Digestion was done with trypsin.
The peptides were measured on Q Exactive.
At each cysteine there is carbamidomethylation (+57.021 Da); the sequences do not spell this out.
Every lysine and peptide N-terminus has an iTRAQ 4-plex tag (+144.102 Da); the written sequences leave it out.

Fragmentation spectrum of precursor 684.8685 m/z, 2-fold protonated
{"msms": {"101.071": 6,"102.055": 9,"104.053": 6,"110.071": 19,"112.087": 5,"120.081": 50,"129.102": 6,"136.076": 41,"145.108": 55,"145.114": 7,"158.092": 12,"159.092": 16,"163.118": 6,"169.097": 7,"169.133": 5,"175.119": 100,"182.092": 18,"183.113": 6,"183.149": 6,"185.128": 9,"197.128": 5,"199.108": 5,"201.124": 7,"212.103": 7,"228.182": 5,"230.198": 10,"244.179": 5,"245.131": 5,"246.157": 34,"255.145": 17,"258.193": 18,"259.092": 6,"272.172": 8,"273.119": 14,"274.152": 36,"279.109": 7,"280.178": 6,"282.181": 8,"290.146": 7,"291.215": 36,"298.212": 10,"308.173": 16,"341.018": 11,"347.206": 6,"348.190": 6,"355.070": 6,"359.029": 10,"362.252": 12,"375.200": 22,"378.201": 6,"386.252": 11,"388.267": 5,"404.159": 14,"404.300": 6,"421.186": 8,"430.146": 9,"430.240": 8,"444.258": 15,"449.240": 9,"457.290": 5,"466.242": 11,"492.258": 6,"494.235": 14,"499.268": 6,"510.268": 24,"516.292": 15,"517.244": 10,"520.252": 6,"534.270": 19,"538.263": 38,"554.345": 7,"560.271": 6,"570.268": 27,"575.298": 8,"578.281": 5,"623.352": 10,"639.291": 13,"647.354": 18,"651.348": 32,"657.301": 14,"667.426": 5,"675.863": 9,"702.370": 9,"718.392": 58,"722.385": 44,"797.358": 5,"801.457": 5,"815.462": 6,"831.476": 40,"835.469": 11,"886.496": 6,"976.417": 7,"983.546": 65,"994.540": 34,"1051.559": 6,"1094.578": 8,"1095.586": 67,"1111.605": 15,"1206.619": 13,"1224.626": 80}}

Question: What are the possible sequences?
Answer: ETYLAILMDR
Est. probability: 99%

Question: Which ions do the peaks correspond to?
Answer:
- imm(E), 102.055
- imm(M), 104.053
- imm(R-NH3), 112.087
- imm(Y), 136.076
- intact tag, 145.108
- y1-NH3, 158.092
- y1, 175.119
- LA internal, 185.128
- LM internal, 245.131
- a1, 246.157
- y2-NH3, 273.119
- b1, 274.152
- y2, 290.146
- LAI internal, 298.212
- a2, 347.206
- YLA internal, 348.190
- b2, 375.200
- TYL internal, 378.201
- y3-NH3, 404.159
- y3, 421.186
- TYLA internal, 449.240
- a3, 510.268
- y4-NH3, 517.244
- b3-H2O, 520.252
- y4, 534.270
- b3, 538.263
- a4, 623.352
- y5, 647.354
- b4, 651.348
- precursor-H2O^2+, 675.863
- y6, 718.392
- b5, 722.385
- y7, 831.476
- b6, 835.469
- y8, 994.540
- y9, 1095.586

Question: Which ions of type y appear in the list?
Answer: y1, y2, y3, y4, y5, y6, y7, y8 and y9.